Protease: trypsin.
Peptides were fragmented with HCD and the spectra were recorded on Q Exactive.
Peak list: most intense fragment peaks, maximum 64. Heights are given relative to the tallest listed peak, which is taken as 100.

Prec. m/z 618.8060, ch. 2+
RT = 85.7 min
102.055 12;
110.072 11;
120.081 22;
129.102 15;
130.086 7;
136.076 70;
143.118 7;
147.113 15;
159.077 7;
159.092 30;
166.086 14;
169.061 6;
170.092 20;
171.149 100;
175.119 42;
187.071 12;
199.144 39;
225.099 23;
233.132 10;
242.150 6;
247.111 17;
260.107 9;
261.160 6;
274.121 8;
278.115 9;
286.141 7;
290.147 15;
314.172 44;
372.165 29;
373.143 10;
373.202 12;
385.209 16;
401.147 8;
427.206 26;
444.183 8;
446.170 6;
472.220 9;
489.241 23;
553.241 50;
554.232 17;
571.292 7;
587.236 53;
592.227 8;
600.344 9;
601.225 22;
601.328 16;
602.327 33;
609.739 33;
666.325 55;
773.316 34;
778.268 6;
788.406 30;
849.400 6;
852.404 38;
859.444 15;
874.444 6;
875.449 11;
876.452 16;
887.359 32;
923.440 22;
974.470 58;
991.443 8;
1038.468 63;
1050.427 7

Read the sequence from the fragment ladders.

Neutral mass 1235.597 Da (precursor m/z 618.8060, 2+).

The y series is read from the C-terminus and starts from water plus a proton (19.018):
y1 175.119: +156.101 = R
y ion 553.241: +378.122 = a stretch that the mass alone does not identify
y ion 666.325: +113.084 = L/I
y ion 852.404: +186.079 = W
y ion 923.440: +71.036 = A
y ion 1038.468: +115.028 = D
Remainder from the last y ion to MH+: 198.14 = tentatively V + V

b ladder, read from the N-terminal end, beginning with a proton (1.007):
b2 199.144: +198.137 = tentatively V + V
b3 314.172: +115.028 = D
b4 385.209: +71.037 = A
b5 571.292: +186.083 = W

Result: [198.137 Da]DAWL[378.122 Da]R, incomplete where a mass is shown. Each L may be isoleucine.

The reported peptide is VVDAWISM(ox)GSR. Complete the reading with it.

VV weighs 198.137, for the gap of 198.137.
SM(ox)GS weighs 378.121, for the gap of 378.122.
The whole peptide comes to 1235.597 Da, against 1235.597 measured.

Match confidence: very strong, 99%
What each peak is:
- 175.119: y1
- 553.241: y5
- 666.325: y6
- 852.404: y7
- 923.440: y8
- 1038.468: y9
- 199.144: b2
- 314.172: b3
- 385.209: b4
- 571.292: b5
- 489.241: y5-CH4SO
- 602.327: y6-CH4SO
- 788.406: y7-CH4SO
- 859.444: y8-CH4SO
- 974.470: y9-CH4SO
- 171.149: a2
- 286.141: VDA internal
- 472.220: VDAW internal
- 159.092: imm(W)